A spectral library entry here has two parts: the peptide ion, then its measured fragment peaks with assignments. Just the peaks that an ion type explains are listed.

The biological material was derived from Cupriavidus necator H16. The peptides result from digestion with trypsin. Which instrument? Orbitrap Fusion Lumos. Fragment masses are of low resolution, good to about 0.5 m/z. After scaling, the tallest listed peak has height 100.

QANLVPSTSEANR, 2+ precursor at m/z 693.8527
200.02; 3 "b2"
296.06; 3 "b3-18"
297.06; 8 "b3-17"
314.10; 5 "b3"
409.04; 4 "b4-18"
410.08; 19 "b4-17"
427.11; 10 "b4"
526.13; 8 "b5"
677.35; 3 "y6"
764.23; 3 "y7"
861.30; 100 "y8"
How sure: confident

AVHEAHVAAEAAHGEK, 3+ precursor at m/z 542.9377
143.07; 34 "a2"
146.95; 12 "y1"
308.03; 19 "b3"
333.04; 29 "y3"
372.66; 27 "b7(2+)"
406.71; 14 "y8(2+)"
408.24; 30 "b8(2+)"
437.05; 18 "b4"
442.12; 35 "y9(2+)"
444.14; 31 "b9(2+)"
470.22; 10 "y4"
486.21; 100 "y14(3+)"
491.68; 36 "y10(2+)"
612.25; 10 "y6"
645.08; 10 "b6"
728.70; 22 "y14(2+)"
812.32; 15 "y8"
883.27; 46 "y9"
982.46; 16 "y10"
How sure: confident

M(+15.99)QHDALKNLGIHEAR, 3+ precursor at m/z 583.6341
246.05; 22 "y2"
477.63; 21 "b8(2+)"
492.00; 53 "y13(3+)"
519.79; 100 "y9(2+)"
668.89; 22 "y12(2+)"
682.25; 45 "y6"
683.23; 23 "y6 M+1"
737.77; 84 "y13(2+)"
795.38; 28 "y7"
How sure: probable

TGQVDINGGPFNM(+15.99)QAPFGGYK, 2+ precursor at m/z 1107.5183
147.01; 8 "y1"
287.08; 41 "b3"
369.08; 16 "b4-17"
424.11; 27 "y4"
501.19; 13 "b5"
614.28; 23 "b6"
615.26; 11 "b6 M+1"
668.32; 100 "y6"
669.30; 39 "y6 M+1"
728.27; 7 "b7"
739.22; 45 "y7"
740.03; 12 "y7 M+1"
850.23; 8 "y8-17"
1347.58; 14 "b13"
1429.60; 18 "y13"
1486.56; 14 "y14"
1828.78; 8 "y17"
How sure: confident

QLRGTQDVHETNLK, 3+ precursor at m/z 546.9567
129.11; 32 "y1-18"
147.01; 29 "y1"
371.10; 76 "y6(2+)"
400.51; 34 "b7(2+)"
421.22; 46 "y7(2+)"
541.18; 16 "precursor-18(3+)"
583.01; 22 "b10(2+)"
604.18; 39 "y5"
621.53; 19 "y11(2+)"
690.27; 37 "b12(2+)"
741.30; 43 "y6"
799.28; 100 "b7"
800.21; 14 "b7 M+1"
How sure: confident